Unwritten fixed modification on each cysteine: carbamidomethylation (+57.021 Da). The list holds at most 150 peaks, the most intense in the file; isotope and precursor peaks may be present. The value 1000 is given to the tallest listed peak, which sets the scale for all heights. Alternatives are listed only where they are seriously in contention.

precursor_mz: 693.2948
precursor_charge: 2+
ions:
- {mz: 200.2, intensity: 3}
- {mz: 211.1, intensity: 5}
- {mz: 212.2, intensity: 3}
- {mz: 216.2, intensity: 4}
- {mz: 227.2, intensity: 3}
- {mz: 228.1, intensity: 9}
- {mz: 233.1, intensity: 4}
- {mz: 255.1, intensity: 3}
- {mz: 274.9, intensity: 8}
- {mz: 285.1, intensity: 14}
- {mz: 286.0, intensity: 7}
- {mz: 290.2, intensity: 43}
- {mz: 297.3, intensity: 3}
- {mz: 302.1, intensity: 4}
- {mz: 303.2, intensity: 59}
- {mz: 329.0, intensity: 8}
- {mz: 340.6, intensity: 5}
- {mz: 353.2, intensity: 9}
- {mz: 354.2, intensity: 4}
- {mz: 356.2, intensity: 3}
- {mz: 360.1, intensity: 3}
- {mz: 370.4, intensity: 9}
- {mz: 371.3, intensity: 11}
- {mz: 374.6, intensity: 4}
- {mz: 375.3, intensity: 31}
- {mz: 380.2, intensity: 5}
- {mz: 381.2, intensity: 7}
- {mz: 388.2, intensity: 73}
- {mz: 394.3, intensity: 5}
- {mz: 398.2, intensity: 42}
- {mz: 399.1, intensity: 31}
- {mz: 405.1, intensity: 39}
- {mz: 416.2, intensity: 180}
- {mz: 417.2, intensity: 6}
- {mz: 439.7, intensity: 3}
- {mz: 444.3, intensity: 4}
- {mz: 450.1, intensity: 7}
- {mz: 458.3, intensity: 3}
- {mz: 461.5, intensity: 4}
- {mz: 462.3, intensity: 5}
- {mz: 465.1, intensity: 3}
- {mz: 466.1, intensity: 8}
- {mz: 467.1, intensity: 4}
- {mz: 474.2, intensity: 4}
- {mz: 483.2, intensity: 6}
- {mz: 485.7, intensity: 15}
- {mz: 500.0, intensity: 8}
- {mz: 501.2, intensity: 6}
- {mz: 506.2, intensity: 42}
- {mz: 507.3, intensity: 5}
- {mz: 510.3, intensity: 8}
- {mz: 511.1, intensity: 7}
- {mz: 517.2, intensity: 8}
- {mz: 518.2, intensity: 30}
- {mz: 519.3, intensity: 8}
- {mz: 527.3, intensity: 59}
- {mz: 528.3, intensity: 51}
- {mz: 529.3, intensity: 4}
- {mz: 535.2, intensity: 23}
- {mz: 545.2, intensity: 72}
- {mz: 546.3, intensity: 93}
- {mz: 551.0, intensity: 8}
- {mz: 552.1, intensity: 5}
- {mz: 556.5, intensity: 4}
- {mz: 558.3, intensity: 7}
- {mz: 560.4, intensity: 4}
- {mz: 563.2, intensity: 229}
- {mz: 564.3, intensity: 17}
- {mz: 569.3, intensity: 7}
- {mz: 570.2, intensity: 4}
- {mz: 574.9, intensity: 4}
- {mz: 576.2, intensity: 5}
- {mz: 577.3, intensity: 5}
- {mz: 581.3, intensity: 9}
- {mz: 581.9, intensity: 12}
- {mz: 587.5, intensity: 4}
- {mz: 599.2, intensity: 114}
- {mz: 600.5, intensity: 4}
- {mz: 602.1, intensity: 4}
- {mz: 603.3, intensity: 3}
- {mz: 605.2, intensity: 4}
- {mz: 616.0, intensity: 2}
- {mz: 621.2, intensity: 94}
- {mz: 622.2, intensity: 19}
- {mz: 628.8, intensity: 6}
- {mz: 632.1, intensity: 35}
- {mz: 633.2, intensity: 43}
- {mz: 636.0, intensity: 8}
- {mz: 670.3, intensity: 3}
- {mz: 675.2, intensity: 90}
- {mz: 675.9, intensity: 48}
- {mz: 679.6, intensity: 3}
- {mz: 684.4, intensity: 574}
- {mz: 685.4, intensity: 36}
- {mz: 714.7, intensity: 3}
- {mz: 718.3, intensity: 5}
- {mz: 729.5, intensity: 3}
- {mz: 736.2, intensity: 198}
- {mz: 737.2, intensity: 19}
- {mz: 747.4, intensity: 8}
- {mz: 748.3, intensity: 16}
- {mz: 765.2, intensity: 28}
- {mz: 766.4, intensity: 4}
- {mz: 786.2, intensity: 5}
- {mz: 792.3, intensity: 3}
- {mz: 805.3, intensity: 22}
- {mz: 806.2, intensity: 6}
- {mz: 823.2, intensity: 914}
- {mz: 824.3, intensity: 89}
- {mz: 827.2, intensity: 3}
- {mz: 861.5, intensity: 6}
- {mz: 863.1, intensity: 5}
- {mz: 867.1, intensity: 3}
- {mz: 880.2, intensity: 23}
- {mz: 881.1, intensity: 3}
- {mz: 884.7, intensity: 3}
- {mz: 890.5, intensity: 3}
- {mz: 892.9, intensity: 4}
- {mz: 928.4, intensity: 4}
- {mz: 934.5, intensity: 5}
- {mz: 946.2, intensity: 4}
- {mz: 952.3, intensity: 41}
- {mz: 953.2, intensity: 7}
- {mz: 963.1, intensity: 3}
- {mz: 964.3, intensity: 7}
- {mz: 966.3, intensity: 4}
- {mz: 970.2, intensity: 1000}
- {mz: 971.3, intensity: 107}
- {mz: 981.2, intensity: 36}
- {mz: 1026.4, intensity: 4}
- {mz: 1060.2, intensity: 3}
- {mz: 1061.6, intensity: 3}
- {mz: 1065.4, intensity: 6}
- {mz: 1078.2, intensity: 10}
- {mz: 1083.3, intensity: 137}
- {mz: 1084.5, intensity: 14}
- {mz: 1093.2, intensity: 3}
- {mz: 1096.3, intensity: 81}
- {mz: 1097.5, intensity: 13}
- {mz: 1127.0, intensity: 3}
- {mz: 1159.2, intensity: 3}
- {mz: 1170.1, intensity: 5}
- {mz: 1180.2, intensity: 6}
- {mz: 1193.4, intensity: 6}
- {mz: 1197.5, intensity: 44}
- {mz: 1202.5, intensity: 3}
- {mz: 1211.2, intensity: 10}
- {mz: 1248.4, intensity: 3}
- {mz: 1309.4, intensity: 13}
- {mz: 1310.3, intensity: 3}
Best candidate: STNLFSDDTDDR
Match probability: 99%
Monoisotopic mass: 1384.5743 Da | Matched intensity: 82% | Cleavage: one end was not made by the enzyme | Residues the ladder does not order: S1-T2, D11-R12
Annotation:
| m/z | ion |
|---|---|
| 290.2 | y2 |
| 405.1 | y3 |
| 506.2 | y4 |
| 621.2 | y5 |
| 736.2 | y6 |
| 823.2 | y7 |
| 970.2 | y8 |
| 1083.3 | y9 |
| 1197.5 | y10 |
| 599.2 | y10^2+ |
| 303.2 | b3 |
| 416.2 | b4 |
| 563.2 | b5 |
| 765.2 | b7 |
| 880.2 | b8 |
| 981.2 | b9 |
| 1096.3 | b10 |
| 805.3 | y7-18 |
| 952.3 | y8-18 |
| 398.2 | b4-18 |
| 545.2 | b5-18 |
| 546.3 | b5-17 |
| 632.1 | b6-18 |
| 633.2 | b6-17 |
| 535.2 | a5 |
| 684.4 | parent-18^2+ |
| 417.2 | b4 isotope |
| 507.3 | y4 isotope |
| 564.3 | b5 isotope |
| 622.2 | y5 isotope |
| 737.2 | y6 isotope |
| 766.4 | b7 isotope |
| 806.2 | y7-18 isotope |
| 824.3 | y7 isotope |
| 881.1 | b8 isotope |
| 953.2 | y8-18 isotope |
| 971.3 | y8 isotope |
| 1084.5 | y9 isotope |

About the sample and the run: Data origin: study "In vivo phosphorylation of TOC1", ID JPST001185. Organism(s): Arabidopsis thaliana. The sample: material: leaf; extract: anti-Myc immunoprecipitate, SDS-PAGE gel band. The protease here was trypsin. Which instrument? LTQ Orbitrap. Expect fragment mass errors of up to 0.5 m/z.